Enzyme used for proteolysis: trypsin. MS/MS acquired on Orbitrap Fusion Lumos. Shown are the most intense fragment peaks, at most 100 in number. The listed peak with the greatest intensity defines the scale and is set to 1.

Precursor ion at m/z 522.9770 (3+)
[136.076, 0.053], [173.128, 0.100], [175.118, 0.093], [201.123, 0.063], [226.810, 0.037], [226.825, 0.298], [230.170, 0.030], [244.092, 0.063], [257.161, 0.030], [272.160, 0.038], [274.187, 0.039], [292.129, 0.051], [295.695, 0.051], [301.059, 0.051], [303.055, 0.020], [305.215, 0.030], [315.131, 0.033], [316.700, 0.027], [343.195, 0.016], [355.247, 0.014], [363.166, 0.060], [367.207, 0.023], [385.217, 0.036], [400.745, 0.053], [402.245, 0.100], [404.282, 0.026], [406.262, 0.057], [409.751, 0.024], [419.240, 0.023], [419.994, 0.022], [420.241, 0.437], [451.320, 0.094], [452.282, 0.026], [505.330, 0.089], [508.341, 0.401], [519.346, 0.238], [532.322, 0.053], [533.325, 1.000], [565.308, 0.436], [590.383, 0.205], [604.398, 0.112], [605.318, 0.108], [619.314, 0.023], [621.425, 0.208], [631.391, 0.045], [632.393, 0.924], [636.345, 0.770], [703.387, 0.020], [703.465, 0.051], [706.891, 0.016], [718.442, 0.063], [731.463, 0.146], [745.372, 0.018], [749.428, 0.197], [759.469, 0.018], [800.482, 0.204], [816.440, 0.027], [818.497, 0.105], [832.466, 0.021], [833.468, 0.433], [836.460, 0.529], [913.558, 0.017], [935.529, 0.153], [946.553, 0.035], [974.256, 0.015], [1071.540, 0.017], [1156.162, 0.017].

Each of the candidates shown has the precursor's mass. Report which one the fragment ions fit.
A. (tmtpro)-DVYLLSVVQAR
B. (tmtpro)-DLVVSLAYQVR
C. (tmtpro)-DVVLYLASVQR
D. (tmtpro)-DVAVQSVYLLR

B fits best. The b and y ions that match come to 2 for A, 13 for B, 5 for C and 2 for D.

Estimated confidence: confident
Ions assigned: 136.076 immonium Y; 173.128 internal SL-CO; 175.118 y1; 201.123 internal SL; 257.161 y2-NH3; 272.160 internal SLA; 274.187 y2; 292.129 internal YQ; 305.215 cleaved tag; 363.166 internal AYQ; 385.217 y3-NH3; 402.245 y3; 420.241 b1; 505.330 a2; 533.325 b2; 565.308 y4; 604.398 a3; 619.314 y5-NH3; 632.393 b3; 636.345 y5; 703.465 a4; 731.463 b4; 749.428 y6; 800.482 b5-H2O; 818.497 b5; 836.460 y7; 913.558 b6-H2O; 935.529 y8